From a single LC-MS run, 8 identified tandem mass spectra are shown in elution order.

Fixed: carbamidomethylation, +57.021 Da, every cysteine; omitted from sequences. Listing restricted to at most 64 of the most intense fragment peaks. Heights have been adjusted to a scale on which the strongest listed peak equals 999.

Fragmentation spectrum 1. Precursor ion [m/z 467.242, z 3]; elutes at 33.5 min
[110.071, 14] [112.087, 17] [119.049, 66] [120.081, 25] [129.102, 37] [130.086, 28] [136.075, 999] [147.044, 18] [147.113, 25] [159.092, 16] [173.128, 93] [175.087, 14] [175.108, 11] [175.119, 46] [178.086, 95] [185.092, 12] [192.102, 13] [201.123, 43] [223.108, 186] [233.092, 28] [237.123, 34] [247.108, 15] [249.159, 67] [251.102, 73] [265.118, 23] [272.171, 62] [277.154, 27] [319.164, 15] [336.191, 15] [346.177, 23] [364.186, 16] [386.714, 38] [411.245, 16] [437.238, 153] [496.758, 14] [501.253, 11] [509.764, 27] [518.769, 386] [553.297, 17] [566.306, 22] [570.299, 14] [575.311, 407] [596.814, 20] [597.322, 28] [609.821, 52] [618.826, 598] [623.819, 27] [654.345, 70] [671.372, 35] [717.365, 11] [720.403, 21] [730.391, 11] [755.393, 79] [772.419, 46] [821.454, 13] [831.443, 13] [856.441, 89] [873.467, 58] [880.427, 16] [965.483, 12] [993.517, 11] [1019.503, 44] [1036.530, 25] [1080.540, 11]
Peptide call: YSLYTTGWRPR
Estimated probability: 99%
Chemical formula: C65H94N18O17 | Monoisotopic mass: 1398.7044 Da | Residues the ladder does not order: G7-R9
What each peak is: 175.12: y1 | 272.17: y2 | 671.37: y5 | 336.19: y5^2 | 772.42: y6 | 386.71: y6^2 | 873.47: y7 | 437.24: y7^2 | 1036.53: y8 | 518.77: y8^2 | 575.31: y9^2 | 618.83: y10^2 | 251.10: b2 | 364.19: b3 | 411.25: y3-NH3 | 597.32: y4-NH3 | 654.35: y5-NH3 | 755.39: y6-NH3 | 856.44: y7-NH3 | 1019.50: y8-NH3 | 509.76: y8-H2O^2 | 566.31: y9-H2O^2 | 609.82: y10-H2O^2 | 233.09: b2-H2O | 346.18: b3-H2O | 223.11: a2 | 173.13: int SL-CO | 201.12: int SL | 237.12: int YT-CO | 247.11: int YT-H2O | 249.16: int LY-CO | 265.12: int YT | 277.15: int LY | 501.25: int TGWR | 112.09: immonium R-NH3 | 136.08: immonium Y | 159.09: immonium W

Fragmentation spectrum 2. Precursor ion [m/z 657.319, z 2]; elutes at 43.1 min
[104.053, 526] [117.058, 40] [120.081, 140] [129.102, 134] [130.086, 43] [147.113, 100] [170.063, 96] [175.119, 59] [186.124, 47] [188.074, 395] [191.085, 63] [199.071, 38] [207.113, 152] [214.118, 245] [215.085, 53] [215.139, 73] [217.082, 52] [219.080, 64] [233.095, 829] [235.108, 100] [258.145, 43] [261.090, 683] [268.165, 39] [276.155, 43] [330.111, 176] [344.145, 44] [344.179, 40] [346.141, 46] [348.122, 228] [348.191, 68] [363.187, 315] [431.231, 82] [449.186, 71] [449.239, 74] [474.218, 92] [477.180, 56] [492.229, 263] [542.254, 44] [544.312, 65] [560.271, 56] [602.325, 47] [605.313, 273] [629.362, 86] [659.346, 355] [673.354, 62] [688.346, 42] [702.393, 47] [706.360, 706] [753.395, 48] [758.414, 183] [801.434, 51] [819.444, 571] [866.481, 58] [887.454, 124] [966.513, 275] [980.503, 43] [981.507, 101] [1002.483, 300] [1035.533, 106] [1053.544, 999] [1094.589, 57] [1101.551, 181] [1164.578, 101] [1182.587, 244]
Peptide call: MESFLTLESEK
Estimated probability: 99%
Chemical formula: C57H92N12O21S | Monoisotopic mass: 1312.6221 Da | Residues the ladder does not order: none
What each peak is: 147.11: y1 | 276.16: y2 | 363.19: y3 | 492.23: y4 | 605.31: y5 | 706.36: y6 | 819.44: y7 | 966.51: y8 | 1053.54: y9 | 1182.59: y10 | 261.09: b2 | 348.12: b3 | 129.10: y1-H2O | 130.09: y1-NH3 | 258.15: y2-H2O | 474.22: y4-H2O | 688.35: y6-H2O | 801.43: y7-H2O | 1035.53: y9-H2O | 1164.58: y10-H2O | 330.11: b3-H2O | 477.18: b4-H2O | 233.10: a2 | 199.07: int ES-H2O | 207.11: int SF-CO | 215.14: int LT | 217.08: int ES | 235.11: int SF | 344.18: int TLE | 348.19: int SFL | 449.24: int SFLT | 104.05: immonium M | 120.08: immonium F
Probable co-eluting peptide: VNVDEVGGEALGR [z=2] - 175.12: y1 | 214.12: b2 | 602.33: y6 | 659.35: y7 | 758.41: y8 | 887.45: y9 | 1002.48: y10 | 1101.55: y11

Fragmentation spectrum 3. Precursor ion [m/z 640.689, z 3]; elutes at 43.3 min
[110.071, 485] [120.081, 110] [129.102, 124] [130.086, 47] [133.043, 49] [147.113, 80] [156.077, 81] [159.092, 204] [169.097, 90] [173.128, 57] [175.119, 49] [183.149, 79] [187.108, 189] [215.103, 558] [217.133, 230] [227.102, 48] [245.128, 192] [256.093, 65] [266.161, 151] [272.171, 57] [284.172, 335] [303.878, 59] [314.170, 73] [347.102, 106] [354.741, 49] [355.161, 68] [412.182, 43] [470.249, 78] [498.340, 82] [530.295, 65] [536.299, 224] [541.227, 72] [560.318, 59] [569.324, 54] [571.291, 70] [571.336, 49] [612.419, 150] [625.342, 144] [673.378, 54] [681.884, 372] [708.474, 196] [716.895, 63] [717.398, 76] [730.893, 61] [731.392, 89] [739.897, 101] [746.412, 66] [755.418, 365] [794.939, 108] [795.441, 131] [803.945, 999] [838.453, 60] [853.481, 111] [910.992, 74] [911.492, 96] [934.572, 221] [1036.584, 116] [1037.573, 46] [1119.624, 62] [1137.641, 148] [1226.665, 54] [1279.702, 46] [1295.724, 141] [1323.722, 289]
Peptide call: VDVPFIGRPTPAVTWHK
Estimated probability: 99%
Chemical formula: C91H138N24O22 | Monoisotopic mass: 1919.0418 Da | Residues the ladder does not order: G7-T10, P11-T14
What each peak is: 147.11: y1 | 284.17: y2 | 470.25: y3 | 838.45: y7 | 625.34: y11^2 | 681.88: y12^2 | 755.42: y13^2 | 803.95: y14^2 | 536.30: y14^3 | 853.48: y15^2 | 569.32: y15^3 | 910.99: y16^2 | 215.10: b2 | 314.17: b3 | 129.10: y1-H2O | 130.09: y1-NH3 | 266.16: y2-H2O | 746.41: y13-H2O^2 | 794.94: y14-H2O^2 | 716.90: b14-H2O^2 | 717.40: b14-NH3^2 | 187.11: a2 | 169.10: int PA | 217.13: int PF-CO | 245.13: int PF | 571.34: int PFIGR | 110.07: immonium H | 120.08: immonium F | 159.09: immonium W | 795.44: y14-H2O^2+i | 911.49: y16^2+i
Probable co-eluting peptide: GECVPGEQEPEPILIPR [z=3] - 175.12: y1 | 272.17: y2 | 347.10: b3 | 498.34: y4 | 708.47: y6 | 934.57: y8

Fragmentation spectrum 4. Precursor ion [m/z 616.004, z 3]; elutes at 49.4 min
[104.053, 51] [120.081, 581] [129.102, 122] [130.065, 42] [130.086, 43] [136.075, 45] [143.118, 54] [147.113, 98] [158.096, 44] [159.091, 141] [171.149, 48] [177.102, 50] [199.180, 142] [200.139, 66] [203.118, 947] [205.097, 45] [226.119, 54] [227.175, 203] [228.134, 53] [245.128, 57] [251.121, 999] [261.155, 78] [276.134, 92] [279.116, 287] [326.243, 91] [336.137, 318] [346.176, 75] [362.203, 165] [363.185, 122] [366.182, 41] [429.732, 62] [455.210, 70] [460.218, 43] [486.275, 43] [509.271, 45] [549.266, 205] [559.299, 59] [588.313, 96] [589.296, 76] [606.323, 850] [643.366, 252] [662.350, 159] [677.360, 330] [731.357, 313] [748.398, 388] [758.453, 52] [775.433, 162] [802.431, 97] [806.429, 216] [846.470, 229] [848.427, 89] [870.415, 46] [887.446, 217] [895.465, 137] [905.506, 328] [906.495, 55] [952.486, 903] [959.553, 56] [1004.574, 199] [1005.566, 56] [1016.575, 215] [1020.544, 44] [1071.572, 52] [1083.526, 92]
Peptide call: FRAGQGNVGLALLWSEK
Estimated probability: 99%
Chemical formula: C84H132N24O23 | Monoisotopic mass: 1844.9897 Da | Residues the ladder does not order: F1-N7, S15-E16
What each peak is: 147.11: y1 | 363.19: y3 | 549.27: y4 | 662.35: y5 | 775.43: y6 | 846.47: y7 | 959.55: y8 | 1016.58: y9 | 731.36: b7 | 366.18: b7^2 | 887.45: b9 | 1071.57: b11 | 129.10: y1-H2O | 130.09: y1-NH3 | 870.42: b9-NH3 | 120.08: immonium F | 159.09: immonium W

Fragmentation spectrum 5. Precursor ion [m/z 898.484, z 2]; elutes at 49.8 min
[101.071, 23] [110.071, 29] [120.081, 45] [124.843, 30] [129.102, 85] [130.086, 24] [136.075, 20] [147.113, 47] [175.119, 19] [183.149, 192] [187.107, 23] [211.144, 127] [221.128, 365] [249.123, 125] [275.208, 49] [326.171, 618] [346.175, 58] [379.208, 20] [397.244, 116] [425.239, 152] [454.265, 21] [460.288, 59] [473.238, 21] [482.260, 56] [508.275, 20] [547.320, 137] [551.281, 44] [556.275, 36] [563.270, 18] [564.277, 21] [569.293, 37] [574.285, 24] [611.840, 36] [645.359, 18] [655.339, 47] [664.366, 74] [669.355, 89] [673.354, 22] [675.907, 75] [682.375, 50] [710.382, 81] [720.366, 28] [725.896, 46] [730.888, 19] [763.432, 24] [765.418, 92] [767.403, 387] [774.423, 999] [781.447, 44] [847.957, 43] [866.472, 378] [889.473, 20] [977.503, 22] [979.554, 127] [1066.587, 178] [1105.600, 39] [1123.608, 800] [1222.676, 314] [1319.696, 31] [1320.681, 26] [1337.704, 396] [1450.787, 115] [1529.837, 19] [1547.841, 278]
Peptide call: TFPLDVGSIVGYSGQKK
Estimated probability: 99%
Chemical formula: C82H130N20O25 | Monoisotopic mass: 1794.9516 Da | Residues the ladder does not order: G14-Q15
What each peak is: 147.11: y1 | 275.21: y2 | 460.29: y4 | 547.32: y5 | 710.38: y6 | 767.40: y7 | 866.47: y8 | 979.55: y9 | 1066.59: y10 | 1123.61: y11 | 1222.68: y12 | 611.84: y12^2 | 1337.70: y13 | 669.36: y13^2 | 1450.79: y14 | 725.90: y14^2 | 1547.84: y15 | 774.42: y15^2 | 847.96: y16^2 | 249.12: b2 | 346.18: b3 | 574.29: b5 | 673.35: b6 | 129.10: y1-H2O | 130.09: y1-NH3 | 1105.60: y11-H2O | 1319.70: y13-H2O | 1320.68: y13-NH3 | 1529.84: y15-H2O | 765.42: y15-H2O^2 | 556.28: b5-H2O | 655.34: b6-H2O | 221.13: a2 | 645.36: a6 | 889.47: precursor-H2O^2 | 183.15: int PL-CO | 211.14: int PL | 326.17: int PLD | 425.24: int PLDV | 473.24: int FPLD | 482.26: int PLDVG | 569.29: int PLDVGS | 101.07: immonium Q | 120.08: immonium F | 136.08: immonium Y

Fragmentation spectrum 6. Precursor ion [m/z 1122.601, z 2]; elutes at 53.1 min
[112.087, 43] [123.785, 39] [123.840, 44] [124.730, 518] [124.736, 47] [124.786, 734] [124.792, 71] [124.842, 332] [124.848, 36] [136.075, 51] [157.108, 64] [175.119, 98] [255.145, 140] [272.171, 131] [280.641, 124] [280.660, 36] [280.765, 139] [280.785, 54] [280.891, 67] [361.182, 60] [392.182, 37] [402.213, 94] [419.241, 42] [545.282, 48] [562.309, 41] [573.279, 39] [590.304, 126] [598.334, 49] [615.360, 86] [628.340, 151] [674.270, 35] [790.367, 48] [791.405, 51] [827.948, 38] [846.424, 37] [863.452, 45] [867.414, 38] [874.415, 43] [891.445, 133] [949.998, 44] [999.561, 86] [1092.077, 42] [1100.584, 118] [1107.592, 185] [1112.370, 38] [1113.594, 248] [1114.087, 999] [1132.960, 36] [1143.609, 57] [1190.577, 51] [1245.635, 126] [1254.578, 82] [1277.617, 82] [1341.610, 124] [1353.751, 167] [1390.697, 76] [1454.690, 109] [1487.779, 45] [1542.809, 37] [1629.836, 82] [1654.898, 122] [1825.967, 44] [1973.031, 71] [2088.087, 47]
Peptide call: RTFGGAPGFPLGSPLSSPVFPR
Estimated probability: 90%
Chemical formula: C105H158N28O27 | Monoisotopic mass: 2243.1851 Da | Residues the ladder does not order: T2-A6, P7-F9, P10-L11, G12-S13, P14-S16, P18-V19
What each peak is: 175.12: y1 | 272.17: y2 | 419.24: y3 | 615.36: y5 | 999.56: y9 | 1143.61: y11 | 1353.75: y13 | 1654.90: y16 | 827.95: y16^2 | 2088.09: y21 | 590.30: b6 | 891.45: b9 | 1245.64: b13 | 1542.81: b16 | 1629.84: b17 | 1825.97: b19 | 1973.03: b20 | 157.11: y1-H2O | 255.15: y2-NH3 | 402.21: y3-NH3 | 598.33: y5-NH3 | 573.28: b6-NH3 | 874.42: b9-NH3 | 562.31: a6 | 863.45: a9 | 1113.59: precursor-H2O^2 | 1114.09: precursor-NH3^2 | 112.09: immonium R-NH3

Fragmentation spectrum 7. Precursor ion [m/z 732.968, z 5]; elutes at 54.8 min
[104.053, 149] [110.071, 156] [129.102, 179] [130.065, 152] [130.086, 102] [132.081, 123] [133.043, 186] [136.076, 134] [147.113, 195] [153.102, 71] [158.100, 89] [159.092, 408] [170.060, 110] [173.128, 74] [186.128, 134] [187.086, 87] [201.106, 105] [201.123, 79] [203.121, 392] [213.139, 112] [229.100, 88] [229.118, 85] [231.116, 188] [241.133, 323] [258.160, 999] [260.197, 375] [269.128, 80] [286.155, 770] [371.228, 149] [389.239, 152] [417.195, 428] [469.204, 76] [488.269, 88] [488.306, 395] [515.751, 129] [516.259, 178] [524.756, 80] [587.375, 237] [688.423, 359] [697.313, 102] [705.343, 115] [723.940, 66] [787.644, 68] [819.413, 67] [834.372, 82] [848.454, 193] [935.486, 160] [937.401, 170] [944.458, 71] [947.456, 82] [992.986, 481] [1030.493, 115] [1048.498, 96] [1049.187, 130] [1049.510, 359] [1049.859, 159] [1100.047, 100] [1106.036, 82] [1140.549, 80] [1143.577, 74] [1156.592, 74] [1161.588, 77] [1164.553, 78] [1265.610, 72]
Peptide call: WVMVPMMSLHHLTIPYFRDEELSCTVVELK
Estimated probability: 99%
Chemical formula: C166H258N40O45S4 | Monoisotopic mass: 3659.8013 Da | Residues the ladder does not order: W1-V2, P5-H11, T13-I14, Y16-L22
What each peak is: 147.11: y1 | 260.20: y2 | 389.24: y3 | 488.31: y4 | 587.38: y5 | 688.42: y6 | 848.45: y7 | 935.49: y8 | 944.46: y15^2 | 992.99: y16^2 | 1100.05: y18^2 | 1156.59: y19^2 | 1049.19: y26^3 | 286.16: b2 | 417.20: b3 | 516.26: b4 | 129.10: y1-H2O | 130.09: y1-NH3 | 371.23: y3-H2O | 258.16: a2 | 488.27: a4 | 173.13: int SL-CO | 201.11: int PM-CO | 201.12: int SL | 203.12: int VM-CO | 229.10: int PM | 229.12: int VE | 231.12: int VM | 697.31: int PMMSLH | 104.05: immonium M | 110.07: immonium H | 133.04: immonium C(cam) | 136.08: immonium Y | 159.09: immonium W

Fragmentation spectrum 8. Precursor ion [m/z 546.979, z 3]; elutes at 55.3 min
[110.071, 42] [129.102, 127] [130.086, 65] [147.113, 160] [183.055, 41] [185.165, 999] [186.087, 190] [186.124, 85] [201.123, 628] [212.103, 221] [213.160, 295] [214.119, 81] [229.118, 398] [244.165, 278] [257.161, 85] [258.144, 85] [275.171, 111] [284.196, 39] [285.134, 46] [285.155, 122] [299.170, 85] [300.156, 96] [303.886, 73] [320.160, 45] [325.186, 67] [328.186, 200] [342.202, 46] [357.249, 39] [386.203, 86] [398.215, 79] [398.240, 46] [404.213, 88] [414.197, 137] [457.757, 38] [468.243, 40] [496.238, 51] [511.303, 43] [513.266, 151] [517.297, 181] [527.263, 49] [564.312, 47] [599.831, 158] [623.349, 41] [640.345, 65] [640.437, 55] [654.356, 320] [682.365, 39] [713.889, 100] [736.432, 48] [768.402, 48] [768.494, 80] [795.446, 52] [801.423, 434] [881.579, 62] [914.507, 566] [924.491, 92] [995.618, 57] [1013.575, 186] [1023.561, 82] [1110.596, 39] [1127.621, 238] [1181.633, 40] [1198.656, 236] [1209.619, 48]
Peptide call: VLDIANVLFHLEQK
Estimated probability: 99%
Chemical formula: C76H123N19O21 | Monoisotopic mass: 1637.9141 Da | Residues the ladder does not order: V1-L2
What each peak is: 147.11: y1 | 275.17: y2 | 404.21: y3 | 517.30: y4 | 654.36: y5 | 801.42: y6 | 914.51: y7 | 457.76: y7^2 | 1013.58: y8 | 1127.62: y9 | 564.31: y9^2 | 1198.66: y10 | 599.83: y10^2 | 713.89: y12^2 | 213.16: b2 | 328.19: b3 | 129.10: y1-H2O | 130.09: y1-NH3 | 257.16: y2-H2O | 258.14: y2-NH3 | 386.20: y3-H2O | 1110.60: y9-NH3 | 1181.63: y10-NH3 | 185.17: a2 | 186.09: int AN | 186.12: int NV-CO | 201.12: int LD-CO | 214.12: int NV | 229.12: int LD | 285.13: int FH | 285.16: int ANV | 299.17: int IAN | 300.16: int DIA | 342.20: int LDI | 398.22: int LFH | 398.24: int IANV | 414.20: int DIAN | 511.30: int LFHL | 527.26: int FHLE | 110.07: immonium H

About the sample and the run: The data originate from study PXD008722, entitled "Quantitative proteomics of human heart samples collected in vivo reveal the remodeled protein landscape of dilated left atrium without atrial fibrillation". Biological source: Homo sapiens. Conditions of this sample: material: right atrium biopsy; clinical group: mitral valve regurgitation; fraction: 6. Enzyme: trypsin. Precursors were fragmented using HCD; instrument: Q Exactive.